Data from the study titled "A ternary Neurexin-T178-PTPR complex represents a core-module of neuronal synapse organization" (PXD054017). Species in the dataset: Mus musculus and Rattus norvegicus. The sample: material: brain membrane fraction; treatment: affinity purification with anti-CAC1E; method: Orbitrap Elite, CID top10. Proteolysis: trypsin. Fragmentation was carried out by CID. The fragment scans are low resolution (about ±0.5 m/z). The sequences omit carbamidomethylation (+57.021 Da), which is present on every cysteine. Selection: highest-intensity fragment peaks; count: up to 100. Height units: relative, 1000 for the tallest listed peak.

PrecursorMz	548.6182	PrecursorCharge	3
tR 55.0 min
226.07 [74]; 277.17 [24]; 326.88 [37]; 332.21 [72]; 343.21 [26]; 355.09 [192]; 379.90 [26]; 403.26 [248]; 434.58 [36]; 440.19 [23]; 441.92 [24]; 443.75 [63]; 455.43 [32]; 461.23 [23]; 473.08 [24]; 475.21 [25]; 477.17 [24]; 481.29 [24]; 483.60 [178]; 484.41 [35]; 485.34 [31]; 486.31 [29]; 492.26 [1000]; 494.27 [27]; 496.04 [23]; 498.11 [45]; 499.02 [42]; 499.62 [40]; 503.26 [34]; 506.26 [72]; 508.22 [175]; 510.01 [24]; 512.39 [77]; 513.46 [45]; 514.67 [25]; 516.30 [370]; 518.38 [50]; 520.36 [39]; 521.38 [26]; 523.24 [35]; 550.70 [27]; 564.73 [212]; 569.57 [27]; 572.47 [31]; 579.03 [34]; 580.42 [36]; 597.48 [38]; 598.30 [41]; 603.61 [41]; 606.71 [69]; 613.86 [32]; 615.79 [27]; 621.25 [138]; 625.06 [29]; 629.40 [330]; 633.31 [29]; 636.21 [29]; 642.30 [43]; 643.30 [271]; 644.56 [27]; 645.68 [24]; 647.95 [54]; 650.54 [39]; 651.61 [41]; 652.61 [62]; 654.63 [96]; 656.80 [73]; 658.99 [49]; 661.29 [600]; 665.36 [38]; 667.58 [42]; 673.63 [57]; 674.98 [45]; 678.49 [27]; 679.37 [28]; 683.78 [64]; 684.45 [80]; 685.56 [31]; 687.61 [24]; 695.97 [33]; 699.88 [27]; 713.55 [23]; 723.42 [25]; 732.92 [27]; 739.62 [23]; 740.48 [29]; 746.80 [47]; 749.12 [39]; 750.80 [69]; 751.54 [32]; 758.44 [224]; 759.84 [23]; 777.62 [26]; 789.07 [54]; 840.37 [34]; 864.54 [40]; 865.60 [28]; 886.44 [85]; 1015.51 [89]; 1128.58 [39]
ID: M[Oxidation]EPSSLPQEIIANAK
Match probability: 0.99
Elemental formula: C70H118N18O25S
Monoisotopic mass: 1642.8236 Da
Matched intensity: 56%
Backbone bonds with an ion: 7 of 14
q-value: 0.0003
Protein: Voltage-dependent R-type calcium channel subunit alpha-1E (Cacna1e, Q61290)
Position in protein: 1905-1919
Protein's organism: Mus musculus
Neutral mass: 1642.833 Da
Residues the ladder does not order: M1-E2, P3-S4, S5-L6, P7-E9, N13-K15
Fragment assignments:
277.17 → b2
332.21 → y3
403.26 → y4
461.23 → b4
483.60 → y9-H2O++ or y9-NH3++
492.26 → y9++
508.22 → b9++
516.30 → y5
564.73 → b10++
621.25 → b11++
629.40 → y6
643.30 → b6-H2O
661.29 → b6
684.45 → y13++
758.44 → y7 or b7
886.44 → b8 or y8
1015.51 → b9
1128.58 → b10